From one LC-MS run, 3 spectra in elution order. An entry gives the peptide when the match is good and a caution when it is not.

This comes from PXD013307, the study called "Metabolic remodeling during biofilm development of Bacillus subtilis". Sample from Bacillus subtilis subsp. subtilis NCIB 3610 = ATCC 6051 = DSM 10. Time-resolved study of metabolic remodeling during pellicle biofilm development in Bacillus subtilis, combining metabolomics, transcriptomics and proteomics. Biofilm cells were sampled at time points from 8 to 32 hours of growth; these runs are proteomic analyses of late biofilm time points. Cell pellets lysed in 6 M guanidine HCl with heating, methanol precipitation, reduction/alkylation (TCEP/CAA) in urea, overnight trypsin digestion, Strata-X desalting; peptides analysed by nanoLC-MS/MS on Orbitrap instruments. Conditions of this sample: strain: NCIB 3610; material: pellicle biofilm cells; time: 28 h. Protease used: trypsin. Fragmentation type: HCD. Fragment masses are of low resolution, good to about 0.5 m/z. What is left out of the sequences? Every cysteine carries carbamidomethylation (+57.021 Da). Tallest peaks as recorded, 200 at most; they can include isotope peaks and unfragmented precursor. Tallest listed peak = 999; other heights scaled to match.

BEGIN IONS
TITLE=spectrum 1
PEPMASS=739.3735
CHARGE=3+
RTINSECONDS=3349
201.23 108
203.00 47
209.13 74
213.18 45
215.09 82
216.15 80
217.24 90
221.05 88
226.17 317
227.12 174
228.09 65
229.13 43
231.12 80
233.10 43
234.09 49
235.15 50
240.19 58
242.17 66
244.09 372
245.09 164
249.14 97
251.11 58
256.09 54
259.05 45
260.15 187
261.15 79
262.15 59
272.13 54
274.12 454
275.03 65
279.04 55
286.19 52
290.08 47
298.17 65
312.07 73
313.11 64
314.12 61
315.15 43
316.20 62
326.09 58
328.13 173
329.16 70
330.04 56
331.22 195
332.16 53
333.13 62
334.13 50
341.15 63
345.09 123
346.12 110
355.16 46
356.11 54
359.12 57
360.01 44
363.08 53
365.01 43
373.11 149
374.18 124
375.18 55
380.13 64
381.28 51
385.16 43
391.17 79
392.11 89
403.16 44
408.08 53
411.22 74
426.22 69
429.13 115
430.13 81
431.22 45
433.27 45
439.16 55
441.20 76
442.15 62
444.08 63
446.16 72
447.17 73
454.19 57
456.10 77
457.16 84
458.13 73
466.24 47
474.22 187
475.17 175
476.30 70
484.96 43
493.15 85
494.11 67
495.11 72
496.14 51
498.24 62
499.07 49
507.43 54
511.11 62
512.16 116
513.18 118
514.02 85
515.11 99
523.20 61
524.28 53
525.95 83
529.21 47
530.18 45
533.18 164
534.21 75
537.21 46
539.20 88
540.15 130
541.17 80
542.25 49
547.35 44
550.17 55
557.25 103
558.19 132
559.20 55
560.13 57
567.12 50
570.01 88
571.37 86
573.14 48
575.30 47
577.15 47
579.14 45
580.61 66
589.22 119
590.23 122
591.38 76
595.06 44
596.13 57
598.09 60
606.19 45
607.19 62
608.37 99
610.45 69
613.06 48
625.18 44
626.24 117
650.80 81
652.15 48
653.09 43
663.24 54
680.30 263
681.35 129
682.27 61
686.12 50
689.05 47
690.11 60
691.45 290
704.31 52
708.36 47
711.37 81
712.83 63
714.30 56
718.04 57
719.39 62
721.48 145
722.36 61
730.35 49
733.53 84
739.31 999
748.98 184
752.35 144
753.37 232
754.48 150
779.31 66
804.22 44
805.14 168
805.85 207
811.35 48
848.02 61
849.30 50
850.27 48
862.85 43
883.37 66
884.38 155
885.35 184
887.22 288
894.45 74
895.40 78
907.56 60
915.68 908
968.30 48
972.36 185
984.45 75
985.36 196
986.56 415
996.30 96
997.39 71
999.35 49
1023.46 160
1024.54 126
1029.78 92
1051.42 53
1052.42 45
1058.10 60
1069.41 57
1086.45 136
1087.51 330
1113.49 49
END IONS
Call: TGDLGYLDNEGFLYVLDRR
Confidence in the match: 0.99
Mods: none | Calculated mass: 2215.0909 Da | Error: +3.5 ppm | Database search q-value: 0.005 | From protein: 2-succinylbenzoate--CoA ligase (menE, P23971)
Fragment assignments:
ion	m/z
y2	331.22
y3	446.16
y9^2	570.01
y11^2	691.45
y12^2	748.98
y14^2	887.22
y15^2	915.68
y17^2	1029.78
b3	274.12
b6	607.19
b6-H2O	589.22
p-H2O^3	733.53

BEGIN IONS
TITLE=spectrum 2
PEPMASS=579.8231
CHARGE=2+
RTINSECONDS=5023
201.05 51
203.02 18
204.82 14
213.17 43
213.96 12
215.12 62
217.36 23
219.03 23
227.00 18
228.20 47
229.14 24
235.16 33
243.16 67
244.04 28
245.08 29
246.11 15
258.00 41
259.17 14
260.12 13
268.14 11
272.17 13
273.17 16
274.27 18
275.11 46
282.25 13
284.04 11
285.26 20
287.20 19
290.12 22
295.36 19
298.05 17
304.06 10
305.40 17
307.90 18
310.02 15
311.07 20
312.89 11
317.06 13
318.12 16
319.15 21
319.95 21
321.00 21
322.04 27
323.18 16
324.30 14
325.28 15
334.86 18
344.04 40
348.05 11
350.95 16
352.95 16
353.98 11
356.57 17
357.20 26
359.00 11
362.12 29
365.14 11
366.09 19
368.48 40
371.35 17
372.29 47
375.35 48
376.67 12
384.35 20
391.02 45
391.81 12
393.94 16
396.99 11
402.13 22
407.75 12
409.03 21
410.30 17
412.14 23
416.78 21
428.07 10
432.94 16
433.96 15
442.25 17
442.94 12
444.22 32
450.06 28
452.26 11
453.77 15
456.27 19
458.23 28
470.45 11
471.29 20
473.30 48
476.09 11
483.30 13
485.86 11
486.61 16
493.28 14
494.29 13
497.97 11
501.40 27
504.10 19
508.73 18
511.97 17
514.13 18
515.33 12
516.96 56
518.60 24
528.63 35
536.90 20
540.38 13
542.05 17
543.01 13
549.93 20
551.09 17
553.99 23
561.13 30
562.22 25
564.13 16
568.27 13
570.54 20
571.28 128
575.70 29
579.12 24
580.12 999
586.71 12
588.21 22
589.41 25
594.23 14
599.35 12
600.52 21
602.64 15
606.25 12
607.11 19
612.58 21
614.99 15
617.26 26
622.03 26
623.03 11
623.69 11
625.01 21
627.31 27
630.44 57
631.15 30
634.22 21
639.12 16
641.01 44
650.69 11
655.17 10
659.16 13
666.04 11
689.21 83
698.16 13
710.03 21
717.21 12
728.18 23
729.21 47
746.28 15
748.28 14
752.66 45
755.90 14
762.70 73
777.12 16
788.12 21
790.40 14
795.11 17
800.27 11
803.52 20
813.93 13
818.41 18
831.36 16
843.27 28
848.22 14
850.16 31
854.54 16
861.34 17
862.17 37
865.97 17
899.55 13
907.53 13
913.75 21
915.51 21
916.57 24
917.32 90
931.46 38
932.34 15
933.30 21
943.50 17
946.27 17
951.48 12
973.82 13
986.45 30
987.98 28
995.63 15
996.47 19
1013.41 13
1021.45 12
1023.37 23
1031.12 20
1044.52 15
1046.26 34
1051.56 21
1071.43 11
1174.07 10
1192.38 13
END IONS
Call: unknown

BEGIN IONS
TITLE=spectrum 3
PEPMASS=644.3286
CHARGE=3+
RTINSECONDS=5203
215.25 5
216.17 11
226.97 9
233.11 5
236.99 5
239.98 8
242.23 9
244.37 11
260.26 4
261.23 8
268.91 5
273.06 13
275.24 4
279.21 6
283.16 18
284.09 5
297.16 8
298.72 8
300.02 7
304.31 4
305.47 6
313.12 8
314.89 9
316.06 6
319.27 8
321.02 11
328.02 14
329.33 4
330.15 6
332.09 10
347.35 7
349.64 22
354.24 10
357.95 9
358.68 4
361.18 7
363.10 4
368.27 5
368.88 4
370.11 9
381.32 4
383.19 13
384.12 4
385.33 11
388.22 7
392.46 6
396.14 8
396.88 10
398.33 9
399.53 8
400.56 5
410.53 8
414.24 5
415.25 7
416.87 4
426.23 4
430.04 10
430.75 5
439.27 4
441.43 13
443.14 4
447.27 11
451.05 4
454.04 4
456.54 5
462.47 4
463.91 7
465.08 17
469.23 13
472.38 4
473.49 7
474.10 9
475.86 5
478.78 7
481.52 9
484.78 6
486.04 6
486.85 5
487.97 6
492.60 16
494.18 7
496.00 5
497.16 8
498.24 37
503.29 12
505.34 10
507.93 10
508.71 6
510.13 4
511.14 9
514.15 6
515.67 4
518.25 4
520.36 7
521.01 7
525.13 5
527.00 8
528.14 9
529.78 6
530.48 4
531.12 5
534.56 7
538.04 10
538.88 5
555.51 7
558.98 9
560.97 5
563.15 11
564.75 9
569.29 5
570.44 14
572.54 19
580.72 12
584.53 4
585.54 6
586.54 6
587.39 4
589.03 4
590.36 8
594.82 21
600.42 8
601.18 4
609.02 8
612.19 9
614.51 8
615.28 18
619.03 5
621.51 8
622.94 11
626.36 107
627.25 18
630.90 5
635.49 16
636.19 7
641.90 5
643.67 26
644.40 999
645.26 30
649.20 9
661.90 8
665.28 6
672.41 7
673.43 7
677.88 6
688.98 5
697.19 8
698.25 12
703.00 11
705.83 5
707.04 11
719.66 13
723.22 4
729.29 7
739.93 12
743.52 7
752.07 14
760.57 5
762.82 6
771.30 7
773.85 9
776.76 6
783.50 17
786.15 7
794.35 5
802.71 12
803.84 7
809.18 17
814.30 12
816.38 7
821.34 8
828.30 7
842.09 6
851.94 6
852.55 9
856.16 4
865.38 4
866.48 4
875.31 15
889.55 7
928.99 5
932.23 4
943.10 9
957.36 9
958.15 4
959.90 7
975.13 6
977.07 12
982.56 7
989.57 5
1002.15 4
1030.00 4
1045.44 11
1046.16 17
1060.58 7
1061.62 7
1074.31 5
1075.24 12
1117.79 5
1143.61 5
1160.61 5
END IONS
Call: none found